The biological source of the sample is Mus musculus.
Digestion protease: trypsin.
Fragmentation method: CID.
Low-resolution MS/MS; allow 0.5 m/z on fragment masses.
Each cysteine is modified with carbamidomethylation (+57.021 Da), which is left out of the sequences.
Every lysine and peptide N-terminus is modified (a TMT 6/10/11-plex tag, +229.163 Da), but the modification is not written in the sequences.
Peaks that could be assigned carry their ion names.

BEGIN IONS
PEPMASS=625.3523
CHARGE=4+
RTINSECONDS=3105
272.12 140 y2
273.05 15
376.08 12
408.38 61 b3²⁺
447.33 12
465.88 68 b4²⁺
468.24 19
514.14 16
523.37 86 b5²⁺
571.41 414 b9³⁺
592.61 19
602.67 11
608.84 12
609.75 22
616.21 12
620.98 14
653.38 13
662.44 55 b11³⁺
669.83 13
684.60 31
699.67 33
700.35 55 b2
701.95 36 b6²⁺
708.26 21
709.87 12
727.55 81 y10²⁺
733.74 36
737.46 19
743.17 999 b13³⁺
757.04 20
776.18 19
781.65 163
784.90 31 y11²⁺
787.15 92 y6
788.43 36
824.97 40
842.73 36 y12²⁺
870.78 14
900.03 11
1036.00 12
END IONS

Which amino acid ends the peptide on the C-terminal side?
Residue: arginine (R).

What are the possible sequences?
{"KLDDDKPPDICLEPR": "99%"}

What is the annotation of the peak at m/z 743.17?
The peak at m/z 743.17 is assigned to b13³⁺, which represents the first 13 residues (KLDDDKPPDICLE), charge 3+.

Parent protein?
PHD finger protein 24 (Phf24, Q80TL4), residues 110 to 124.

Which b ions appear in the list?
b2, b3, b4, b5, b6, b9, b11 and b13.